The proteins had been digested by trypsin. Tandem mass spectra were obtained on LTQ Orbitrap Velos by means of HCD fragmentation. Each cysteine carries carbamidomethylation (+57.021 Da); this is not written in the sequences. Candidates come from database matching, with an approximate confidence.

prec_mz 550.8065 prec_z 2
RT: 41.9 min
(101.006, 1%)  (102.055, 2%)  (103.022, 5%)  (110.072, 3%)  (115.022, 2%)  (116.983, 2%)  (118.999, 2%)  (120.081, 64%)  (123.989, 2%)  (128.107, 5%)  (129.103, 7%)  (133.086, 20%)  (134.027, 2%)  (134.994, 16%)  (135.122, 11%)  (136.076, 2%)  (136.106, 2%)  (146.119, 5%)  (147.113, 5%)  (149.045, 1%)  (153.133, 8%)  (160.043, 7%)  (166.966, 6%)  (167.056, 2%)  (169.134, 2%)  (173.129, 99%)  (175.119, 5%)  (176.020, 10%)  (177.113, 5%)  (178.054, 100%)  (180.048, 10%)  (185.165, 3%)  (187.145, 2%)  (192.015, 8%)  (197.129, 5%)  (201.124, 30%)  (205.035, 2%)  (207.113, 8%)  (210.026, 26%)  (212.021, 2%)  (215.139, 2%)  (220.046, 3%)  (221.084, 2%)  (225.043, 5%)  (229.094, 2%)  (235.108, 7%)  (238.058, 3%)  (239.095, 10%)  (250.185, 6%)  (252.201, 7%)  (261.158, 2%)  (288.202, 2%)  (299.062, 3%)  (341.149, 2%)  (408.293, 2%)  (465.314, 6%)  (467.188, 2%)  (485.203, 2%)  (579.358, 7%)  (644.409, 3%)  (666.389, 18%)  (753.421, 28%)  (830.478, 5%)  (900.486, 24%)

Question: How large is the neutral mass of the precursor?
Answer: The m/z less the proton mass (1.00728), all multiplied by 2, is 1099.598 Da.

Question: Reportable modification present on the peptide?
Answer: Yes, it has a heavy SILAC label on K11.

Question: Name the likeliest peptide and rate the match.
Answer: SLFSSNGGVVK[Label:13C(6)] - confident, 99%

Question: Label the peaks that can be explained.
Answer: 153.133 y1, 252.201 y2, 408.293 y4, 465.314 y5, 579.358 y6, 666.389 y7, 753.421 y8, 900.486 y9, 201.124 b2, 135.122 y1-18, 136.106 y1-17, 173.129 a2, 207.113 FS-28 internal, 229.094 NGG internal, 235.108 FS internal, 261.158 LF internal, 120.081 imm. F